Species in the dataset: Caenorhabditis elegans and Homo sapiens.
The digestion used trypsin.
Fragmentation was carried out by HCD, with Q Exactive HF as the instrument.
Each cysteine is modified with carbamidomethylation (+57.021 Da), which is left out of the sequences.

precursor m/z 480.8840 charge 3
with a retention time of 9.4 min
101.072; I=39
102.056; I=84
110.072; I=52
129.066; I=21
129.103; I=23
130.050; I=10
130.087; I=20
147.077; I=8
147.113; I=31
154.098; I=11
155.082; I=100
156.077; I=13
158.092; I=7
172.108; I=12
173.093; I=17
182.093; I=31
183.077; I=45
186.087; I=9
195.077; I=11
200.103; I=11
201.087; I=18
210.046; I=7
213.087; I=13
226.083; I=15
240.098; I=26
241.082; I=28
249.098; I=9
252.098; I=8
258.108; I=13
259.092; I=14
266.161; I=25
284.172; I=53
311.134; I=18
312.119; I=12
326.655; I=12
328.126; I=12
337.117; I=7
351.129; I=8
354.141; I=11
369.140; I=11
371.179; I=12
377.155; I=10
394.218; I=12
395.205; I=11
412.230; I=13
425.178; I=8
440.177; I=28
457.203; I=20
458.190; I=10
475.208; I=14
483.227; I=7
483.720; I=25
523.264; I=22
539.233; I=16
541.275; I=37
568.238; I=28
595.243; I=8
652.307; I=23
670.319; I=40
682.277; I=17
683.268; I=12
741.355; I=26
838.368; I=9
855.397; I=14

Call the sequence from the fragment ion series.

In neutral form, the 3+ precursor at m/z 480.8840 has a mass of 1439.630 Da.

Series: y; read from: C-terminus; start: water plus a proton (19.018):
y1 147.113: +128.095 = K
y2 284.172: +137.059 = H
y3 412.230: +128.058 = Q
y4 541.275: +129.045 = E
y5 670.319: +129.044 = E
y6 741.355: +71.036 = A
y7 855.397: +114.042 = N
Beyond the last y ion, up to the whole peptide (MH+): 585.24 = unidentified residues

We read the b series from the N-terminus, starting from a proton (1.007):
b2 200.103: +199.096 = a gap that could be A + Q
b4 458.190: +258.087 = perhaps E + E

Between the cleavages of b 458.190 and y 855.397, by the precursor mass: 128.06 = Q

The steps fix [199.096 Da][258.087 Da]QNAEEQHK, where a mass stands for residues that they leave open.

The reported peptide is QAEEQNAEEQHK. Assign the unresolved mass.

QA accounts for the 199.096 gap (calc. 199.096).
EE accounts for the 258.087 gap (calc. 258.085).
Calculated mass 1439.628 Da; observed 1439.630 Da.

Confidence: 0.99
Peak identities: [(147.113, "y1"), (284.172, "y2"), (412.230, "y3"), (541.275, "y4"), (670.319, "y5"), (741.355, "y6"), (371.179, "y6^2"), (855.397, "y7"), (200.103, "b2"), (458.190, "b4"), (129.103, "y1-H2O"), (130.087, "y1-NH3"), (266.161, "y2-H2O"), (394.218, "y3-H2O"), (395.205, "y3-NH3"), (523.264, "y4-H2O"), (652.307, "y5-H2O"), (326.655, "y5-H2O^2"), (838.368, "y7-NH3"), (483.227, "y8-H2O^2"), (483.720, "y8-NH3^2"), (182.093, "b2-H2O"), (183.077, "b2-NH3"), (311.134, "b3-H2O"), (312.119, "b3-NH3"), (440.177, "b4-H2O"), (568.238, "b5-H2O"), (682.277, "b6-H2O"), (683.268, "b6-NH3"), (101.072, "a1"), (172.108, "a2"), (475.208, "precursor-NH3^3"), (158.092, "int NA-CO"), (173.093, "int AE-CO"), (186.087, "int NA"), (201.087, "int AE"), (240.098, "int EQ-H2O"), (241.082, "int EE-H2O"), (258.108, "int EQ"), (259.092, "int EE"), (102.056, "imm E"), (110.072, "imm H")]